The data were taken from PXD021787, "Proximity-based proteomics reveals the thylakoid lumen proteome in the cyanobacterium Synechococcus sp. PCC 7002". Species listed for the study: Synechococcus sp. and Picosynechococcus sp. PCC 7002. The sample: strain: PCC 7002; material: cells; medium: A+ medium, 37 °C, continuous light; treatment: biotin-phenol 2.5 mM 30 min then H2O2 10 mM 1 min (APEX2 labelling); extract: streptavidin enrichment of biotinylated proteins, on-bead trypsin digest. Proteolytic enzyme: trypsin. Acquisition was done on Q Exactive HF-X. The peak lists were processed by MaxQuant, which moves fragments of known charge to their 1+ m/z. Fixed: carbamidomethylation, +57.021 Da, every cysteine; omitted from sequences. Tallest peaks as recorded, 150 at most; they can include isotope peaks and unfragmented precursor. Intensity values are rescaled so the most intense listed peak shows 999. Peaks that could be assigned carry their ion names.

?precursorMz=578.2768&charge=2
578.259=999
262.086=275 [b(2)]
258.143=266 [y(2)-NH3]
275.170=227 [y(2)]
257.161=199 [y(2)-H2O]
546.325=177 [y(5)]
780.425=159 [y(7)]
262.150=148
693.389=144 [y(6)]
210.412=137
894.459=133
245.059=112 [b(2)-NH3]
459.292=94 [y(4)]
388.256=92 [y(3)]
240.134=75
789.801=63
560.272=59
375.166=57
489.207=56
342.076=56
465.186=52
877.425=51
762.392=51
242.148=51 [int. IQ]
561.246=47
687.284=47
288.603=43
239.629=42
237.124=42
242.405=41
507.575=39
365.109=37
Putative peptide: NM(ox)NSFSAIQK, 0.99
Modifications: oxidation on M2
Mass error: +0.0 ppm
Backbone bonds with an ion: 7 of 9
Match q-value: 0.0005